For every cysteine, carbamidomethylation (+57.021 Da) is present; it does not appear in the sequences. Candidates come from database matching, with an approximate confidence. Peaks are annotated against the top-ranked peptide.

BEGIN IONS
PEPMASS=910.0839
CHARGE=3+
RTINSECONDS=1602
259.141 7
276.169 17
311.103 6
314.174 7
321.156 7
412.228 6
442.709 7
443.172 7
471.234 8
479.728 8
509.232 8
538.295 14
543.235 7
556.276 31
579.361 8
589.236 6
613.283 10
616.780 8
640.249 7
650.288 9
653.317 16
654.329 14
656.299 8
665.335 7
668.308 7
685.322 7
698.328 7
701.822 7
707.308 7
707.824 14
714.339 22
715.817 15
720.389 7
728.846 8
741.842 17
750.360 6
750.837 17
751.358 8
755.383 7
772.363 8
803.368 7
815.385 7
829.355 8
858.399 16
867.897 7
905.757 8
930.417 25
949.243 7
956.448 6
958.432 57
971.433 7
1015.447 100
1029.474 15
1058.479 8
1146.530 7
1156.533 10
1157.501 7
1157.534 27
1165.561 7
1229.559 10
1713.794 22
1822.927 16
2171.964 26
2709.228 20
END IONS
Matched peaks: 276.169 [y2], 538.295 [y4], 653.317 [y5], 958.432 [y8], 479.728 [y8++], 1015.447 [y9], 1157.534 [y11], 1058.479 [y21++], 314.174 [b3], 556.276 [b5], 613.283 [b6], 714.339 [b7], 815.385 [b8], 930.417 [b9], 1029.474 [b10], 1713.794 [b18], 259.141 [y2-NH3]
Putative peptide: VDVNQGTTDVDSPTAAAAGGTM[Oxidation]N[Deamidated]YVTR
Match confidence: near certain
Elemental formula: C111H178N32O46S
Calculated monoisotopic mass: 2727.2294 Da
Backbone bonds with an ion: 13 of 26
Precursor neutral mass: 2727.230 Da

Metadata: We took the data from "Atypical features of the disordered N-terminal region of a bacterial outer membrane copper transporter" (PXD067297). The specimen is from Caulobacter vibrioides NA1000. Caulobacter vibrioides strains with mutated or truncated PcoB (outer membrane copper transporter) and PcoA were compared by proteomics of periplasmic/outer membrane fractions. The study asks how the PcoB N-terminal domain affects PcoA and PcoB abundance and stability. Conditions of this sample: strain: NA1000; medium: PYE. The digesting enzyme was trypsin. The instrument was timsTOF Pro.